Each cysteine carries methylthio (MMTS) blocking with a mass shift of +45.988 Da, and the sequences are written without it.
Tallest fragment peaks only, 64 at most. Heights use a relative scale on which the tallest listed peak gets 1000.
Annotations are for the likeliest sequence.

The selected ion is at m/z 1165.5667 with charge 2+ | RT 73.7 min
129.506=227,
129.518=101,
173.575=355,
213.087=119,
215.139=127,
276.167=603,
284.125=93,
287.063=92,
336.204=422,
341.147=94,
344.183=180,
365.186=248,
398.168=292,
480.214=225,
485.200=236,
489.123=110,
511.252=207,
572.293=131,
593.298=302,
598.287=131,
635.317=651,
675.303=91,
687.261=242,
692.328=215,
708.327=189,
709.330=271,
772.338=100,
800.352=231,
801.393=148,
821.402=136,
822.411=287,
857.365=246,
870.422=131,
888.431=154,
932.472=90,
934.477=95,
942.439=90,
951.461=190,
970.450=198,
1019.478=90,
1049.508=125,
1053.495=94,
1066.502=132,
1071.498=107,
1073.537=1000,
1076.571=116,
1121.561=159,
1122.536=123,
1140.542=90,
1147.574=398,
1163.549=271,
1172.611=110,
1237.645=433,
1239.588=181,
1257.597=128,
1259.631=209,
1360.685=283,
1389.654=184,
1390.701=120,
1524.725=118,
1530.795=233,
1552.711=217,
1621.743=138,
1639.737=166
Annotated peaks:
276.167 → y2 +TR
635.317 → y5 +PFD
1073.537 → y9
1172.611 → y10 +V
1259.631 → y11 +S
1360.685 → y12 +T
1530.795 → y14 +GL
1066.502 → y19²⁺
336.204 → b3 +VVH
485.200 → b4 +C
687.261 → b6 +SD
800.352 → b7 +L
857.365 → b8 +G
970.450 → b9 +L
1071.498 → b10 +T
1257.597 → b12 +SV
1053.495 → b10-H2O
1239.588 → b12-H2O
888.431 → b17-NH3²⁺
1019.478 → b19-NH3²⁺
215.139 → int. LT
287.063 → int. HC
489.123 → int. HCSD
Sequences that fit:
1. VVHCSDLGLTSVPNNIPFDTR, firm
PTMs: only the fixed ones
Monoisotopic mass: 2329.1195 Da
Explained intensity: 44%
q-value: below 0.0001
Organism: Mus musculus
Neutral mass: 2329.119 Da
Residues whose order the peaks leave open: S5-D6, P13-I16, P17-D19, T20-R21

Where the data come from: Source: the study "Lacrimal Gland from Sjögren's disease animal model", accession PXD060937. The sample originates from Mus musculus. Recorded for this sample: material: lacrimal gland; strain: BALB/c; health: healthy control; time: 38 weeks of age; extract: urea lysate, S-Trap tryptic digest. The enzyme used for digestion was trypsin. These are HCD spectra acquired on Orbitrap Fusion ETD.